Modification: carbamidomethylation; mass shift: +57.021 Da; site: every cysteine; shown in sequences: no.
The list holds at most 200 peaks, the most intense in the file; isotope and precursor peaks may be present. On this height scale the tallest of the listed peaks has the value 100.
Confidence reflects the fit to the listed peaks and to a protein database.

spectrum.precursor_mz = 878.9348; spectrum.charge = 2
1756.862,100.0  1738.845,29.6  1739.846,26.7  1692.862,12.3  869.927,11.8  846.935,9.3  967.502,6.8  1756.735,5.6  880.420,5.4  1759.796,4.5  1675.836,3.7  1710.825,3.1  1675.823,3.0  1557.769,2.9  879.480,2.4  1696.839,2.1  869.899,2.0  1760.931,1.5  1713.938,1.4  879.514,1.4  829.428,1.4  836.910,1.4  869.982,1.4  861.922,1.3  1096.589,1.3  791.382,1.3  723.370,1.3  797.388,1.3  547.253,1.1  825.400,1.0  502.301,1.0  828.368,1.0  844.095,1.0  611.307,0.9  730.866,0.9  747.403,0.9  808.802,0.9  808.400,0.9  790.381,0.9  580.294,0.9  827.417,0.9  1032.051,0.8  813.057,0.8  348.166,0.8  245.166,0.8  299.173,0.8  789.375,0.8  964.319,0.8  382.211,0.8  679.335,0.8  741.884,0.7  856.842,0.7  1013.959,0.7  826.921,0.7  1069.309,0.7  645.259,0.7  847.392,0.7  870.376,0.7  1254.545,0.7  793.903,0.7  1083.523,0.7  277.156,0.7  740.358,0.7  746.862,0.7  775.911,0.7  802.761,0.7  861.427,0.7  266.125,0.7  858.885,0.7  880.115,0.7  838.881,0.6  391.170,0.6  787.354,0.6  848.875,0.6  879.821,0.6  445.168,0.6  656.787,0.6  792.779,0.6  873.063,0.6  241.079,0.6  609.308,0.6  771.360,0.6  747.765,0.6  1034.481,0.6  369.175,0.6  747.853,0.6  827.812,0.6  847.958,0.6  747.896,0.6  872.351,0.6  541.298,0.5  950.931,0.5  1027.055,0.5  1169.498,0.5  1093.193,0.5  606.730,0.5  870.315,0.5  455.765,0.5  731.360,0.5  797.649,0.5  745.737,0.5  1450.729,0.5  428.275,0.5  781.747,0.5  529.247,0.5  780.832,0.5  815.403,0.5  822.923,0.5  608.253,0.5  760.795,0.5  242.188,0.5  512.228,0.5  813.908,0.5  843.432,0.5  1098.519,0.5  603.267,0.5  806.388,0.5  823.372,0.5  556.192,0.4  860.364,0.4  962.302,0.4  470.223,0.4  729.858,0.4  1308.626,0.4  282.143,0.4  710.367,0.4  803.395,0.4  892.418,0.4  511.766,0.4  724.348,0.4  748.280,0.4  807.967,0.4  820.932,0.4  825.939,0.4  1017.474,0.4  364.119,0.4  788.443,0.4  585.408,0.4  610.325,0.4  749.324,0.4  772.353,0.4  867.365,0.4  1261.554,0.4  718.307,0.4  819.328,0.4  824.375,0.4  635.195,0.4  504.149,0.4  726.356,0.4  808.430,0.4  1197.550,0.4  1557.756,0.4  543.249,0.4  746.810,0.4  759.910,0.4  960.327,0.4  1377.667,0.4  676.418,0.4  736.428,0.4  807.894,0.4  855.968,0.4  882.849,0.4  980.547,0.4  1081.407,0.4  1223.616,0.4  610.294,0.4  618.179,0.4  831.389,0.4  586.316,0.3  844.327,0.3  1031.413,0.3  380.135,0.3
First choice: QAVTM(+15.99)DKPFLNAYSR (confidence 0.90)
Backbone bonds with an ion: 7 of 14 | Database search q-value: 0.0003 | Protein match: Malate synthase A (aceB, P08997) | Residues: 299-313 | Organism: Escherichia coli | Neutral mass: 1755.855 Da | Order not shown by the fragments: Q1-A2, D6-K7, P8-F9, N11-R15
What each peak is:
* 610.29 = y5
* 723.37 = y6
* 967.50 = y8
* 679.34 = y11++
* 729.86 = y12++
* 1557.77 = y13
* 299.17 = b3
* 547.25 = b5
* 790.38 = b7
* 1034.48 = b9
* 806.39 = y14-NH3++
* 282.14 = b3-NH3
* 382.21 = b4-H2O
* 529.25 = b5-H2O
* 645.26 = b6-NH3
* 772.35 = b7-H2O
* 1017.47 = b9-NH3
* 846.94 = precursor-CH4SO++
* 869.93 = precursor-H2O++
* 1756.86 = precursor

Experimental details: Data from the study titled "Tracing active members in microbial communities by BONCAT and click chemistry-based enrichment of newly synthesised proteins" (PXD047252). The study's record names Saccharomyces cerevisiae and Escherichia coli str. K-12 substr. W3110. Ball-mill lysis, acetone or methanol/chloroform protein extraction, click-chemistry biotin tagging, enrichment on amino acid-blocked streptavidin beads with DTT elution, FASP tryptic digestion; nanoLC timsTOF Pro in PASEF mode. Recorded for this sample: extract: newly synthesised protein eluate (amino acid-blocked streptavidin beads). Proteins were cut into peptides with trypsin. Instrument used: Bruker Daltonics timsTOF series.